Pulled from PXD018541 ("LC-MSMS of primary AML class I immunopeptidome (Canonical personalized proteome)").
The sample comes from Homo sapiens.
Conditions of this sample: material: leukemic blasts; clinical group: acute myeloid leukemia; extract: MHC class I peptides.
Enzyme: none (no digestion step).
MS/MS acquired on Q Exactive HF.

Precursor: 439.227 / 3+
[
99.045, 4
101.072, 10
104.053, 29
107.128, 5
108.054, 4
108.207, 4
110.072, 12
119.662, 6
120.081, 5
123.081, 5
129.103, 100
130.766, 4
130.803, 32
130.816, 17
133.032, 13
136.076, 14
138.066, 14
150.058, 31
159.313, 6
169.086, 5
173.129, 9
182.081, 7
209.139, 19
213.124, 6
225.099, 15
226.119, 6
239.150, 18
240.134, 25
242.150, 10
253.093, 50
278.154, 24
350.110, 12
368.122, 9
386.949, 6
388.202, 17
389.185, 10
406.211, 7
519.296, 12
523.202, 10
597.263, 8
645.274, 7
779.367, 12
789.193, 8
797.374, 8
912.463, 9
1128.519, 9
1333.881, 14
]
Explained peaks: Imm-Q 101.072, Imm-M 104.053, Imm-H 110.072, y1 150.058, a2 225.099, b2 253.093, y2 278.154, b3-H2O 350.110, b3 368.122, y3-H2O 388.202, y3-NH3 389.185, y3 406.211, y4 519.296, b5 597.263, b7-H2O 779.367, b7 797.374
Sequences that fit:
* DHDKTSLIQKM - 99%
Chemical formula: C55H94N16O19S
Backbone bonds with an ion: 7 of 10
Residues whose order the peaks leave open: D1-H2, K4-T5, S6-L7